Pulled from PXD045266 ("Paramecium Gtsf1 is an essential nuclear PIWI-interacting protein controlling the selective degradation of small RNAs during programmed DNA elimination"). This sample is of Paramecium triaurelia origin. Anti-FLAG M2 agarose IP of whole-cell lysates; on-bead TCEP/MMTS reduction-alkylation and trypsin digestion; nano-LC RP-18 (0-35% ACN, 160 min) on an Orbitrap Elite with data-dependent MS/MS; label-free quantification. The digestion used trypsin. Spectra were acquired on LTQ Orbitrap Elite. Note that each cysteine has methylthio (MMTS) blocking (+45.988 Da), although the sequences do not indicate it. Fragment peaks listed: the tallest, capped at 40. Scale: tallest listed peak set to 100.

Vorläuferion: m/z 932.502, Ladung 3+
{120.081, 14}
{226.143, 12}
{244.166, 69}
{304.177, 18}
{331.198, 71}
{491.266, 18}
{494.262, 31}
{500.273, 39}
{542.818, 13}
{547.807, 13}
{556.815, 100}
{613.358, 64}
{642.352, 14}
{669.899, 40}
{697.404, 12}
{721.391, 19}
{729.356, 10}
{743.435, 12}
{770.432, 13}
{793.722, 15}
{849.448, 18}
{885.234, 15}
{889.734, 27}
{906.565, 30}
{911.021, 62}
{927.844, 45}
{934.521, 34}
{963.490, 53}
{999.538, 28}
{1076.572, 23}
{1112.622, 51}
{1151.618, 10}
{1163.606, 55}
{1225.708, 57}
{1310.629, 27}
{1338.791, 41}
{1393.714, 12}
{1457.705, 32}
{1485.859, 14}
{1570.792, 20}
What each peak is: y2 244.166 | y3 331.198 | y4 494.262 | y6 721.391 | y7 849.448 | y8 963.490 | y9 1076.572 | y10 1163.606 | y12 1457.705 | y12^2+ 729.356 | y13 1570.792 | b2 304.177 | b6 770.432 | b8 999.538 | b8^2+ 500.273 | b9 1112.622 | b9^2+ 556.815 | b10 1225.708 | b10^2+ 613.358 | b11 1338.791 | b11^2+ 669.899 | b12 1485.859 | b12^2+ 743.435 | b19^2+ 1151.618 | y12-CH4SO 1393.714 | b8-H2O^2+ 491.266 | b9-H2O^2+ 547.807 | imm F 120.081
Interpretation: FRPQLQTQLILFM[+15.9949]SLNQNIYSPK
Conf.: 0.99
Competing matches: none close
Elemental formula: C128H203N33O35S; Calculated monoisotopic mass: 2794.4840 Da; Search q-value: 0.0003; Neutral mass: 2794.484 Da; Stretches of unproven order: F1-R2, P3-Q6, T7-Q8, N18-I19, P22-K23